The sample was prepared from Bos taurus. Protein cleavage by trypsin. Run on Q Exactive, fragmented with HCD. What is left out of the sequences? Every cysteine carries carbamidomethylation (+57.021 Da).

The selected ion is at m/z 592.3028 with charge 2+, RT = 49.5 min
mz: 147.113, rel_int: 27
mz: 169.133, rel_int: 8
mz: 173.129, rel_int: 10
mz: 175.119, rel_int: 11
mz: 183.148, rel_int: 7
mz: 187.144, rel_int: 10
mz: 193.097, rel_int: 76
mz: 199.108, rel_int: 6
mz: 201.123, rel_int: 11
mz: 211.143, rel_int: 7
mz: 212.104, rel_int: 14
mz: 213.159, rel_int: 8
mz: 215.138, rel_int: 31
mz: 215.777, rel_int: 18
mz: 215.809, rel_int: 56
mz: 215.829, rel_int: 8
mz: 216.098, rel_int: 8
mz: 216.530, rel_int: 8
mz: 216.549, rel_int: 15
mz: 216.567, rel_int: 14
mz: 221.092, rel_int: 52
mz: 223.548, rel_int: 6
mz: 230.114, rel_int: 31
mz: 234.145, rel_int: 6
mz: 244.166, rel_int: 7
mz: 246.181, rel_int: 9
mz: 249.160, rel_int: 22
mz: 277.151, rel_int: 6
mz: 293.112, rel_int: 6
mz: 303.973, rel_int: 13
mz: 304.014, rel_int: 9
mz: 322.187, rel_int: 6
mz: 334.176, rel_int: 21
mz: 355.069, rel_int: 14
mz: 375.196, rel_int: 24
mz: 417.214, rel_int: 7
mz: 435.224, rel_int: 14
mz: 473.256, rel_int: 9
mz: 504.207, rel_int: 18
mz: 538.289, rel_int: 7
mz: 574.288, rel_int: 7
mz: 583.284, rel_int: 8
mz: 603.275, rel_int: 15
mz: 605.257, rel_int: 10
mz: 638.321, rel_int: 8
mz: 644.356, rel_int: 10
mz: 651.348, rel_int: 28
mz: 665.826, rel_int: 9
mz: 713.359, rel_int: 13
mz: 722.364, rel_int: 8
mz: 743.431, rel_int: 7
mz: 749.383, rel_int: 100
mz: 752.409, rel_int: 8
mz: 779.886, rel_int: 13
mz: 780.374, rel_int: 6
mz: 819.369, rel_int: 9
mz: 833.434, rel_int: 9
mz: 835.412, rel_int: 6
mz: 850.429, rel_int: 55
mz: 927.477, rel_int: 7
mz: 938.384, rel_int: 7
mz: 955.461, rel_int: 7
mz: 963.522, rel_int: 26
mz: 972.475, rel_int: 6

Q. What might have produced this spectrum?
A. GYLTPNYEVK
Chance of being right: 99%
Lower-ranked matches: nothing close

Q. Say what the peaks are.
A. 147.11 is y1, 246.18 is y2, 538.29 is y4, 749.38 is y6, 375.20 is y6++, 850.43 is y7, 963.52 is y8, 221.09 is b2, 334.18 is b3, 435.22 is b4, 473.26 is y8-H2O++, 417.21 is b4-H2O, 193.10 is a2, 187.14 is internal-LT-CO, 199.11 is internal-TP, 212.10 is internal-PN, 215.14 is internal-LT, 293.11 is internal-YE, 504.21 is internal-PNYE, 603.28 is internal-PNYEV

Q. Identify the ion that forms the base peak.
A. m/z 749.383, ion y6, the last 6 residues (PNYEVK), charge 1+.

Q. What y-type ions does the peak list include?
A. y1, y2, y4, y6, y7 and y8.

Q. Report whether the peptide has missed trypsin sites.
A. It has none.

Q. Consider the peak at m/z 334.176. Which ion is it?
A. Ion b3 is the peak at m/z 334.176: the first 3 residues (GYL), charge 1+.